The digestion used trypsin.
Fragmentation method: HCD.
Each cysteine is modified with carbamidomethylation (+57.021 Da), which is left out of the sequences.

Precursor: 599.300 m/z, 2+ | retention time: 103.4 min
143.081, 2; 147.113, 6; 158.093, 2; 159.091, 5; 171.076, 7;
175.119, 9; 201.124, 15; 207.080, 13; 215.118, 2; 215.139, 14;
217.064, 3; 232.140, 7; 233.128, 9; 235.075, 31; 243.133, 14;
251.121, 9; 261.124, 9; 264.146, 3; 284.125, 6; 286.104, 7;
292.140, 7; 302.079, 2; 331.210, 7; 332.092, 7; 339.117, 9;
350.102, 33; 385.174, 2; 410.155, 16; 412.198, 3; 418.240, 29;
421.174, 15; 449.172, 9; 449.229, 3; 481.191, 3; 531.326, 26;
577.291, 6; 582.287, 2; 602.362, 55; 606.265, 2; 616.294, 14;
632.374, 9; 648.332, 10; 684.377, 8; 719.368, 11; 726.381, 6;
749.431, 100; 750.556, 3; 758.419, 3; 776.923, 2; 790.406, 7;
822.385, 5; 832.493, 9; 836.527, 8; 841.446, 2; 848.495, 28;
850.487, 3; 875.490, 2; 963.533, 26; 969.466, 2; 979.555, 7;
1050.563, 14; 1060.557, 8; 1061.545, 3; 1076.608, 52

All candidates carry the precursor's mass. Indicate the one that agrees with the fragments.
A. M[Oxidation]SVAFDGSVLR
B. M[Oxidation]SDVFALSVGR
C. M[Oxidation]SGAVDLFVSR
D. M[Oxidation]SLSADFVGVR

Candidate B, M[Oxidation]SDVFALSVGR.

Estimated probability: 0.99
Peak annotations:
mz,ion
175.119,y1
232.140,y2
331.210,y3
418.240,y4
531.326,y5
602.362,y6
749.431,y7
848.495,y8
963.533,y9
1050.563,y10
235.075,b2
350.102,b3
449.172,b4
158.093,y1-NH3
215.118,y2-NH3
171.076,b2-CH4SO
217.064,b2-H2O
286.104,b3-CH4SO
332.092,b3-H2O
385.174,b4-CH4SO
207.080,a2
421.174,a4
201.124,int. LS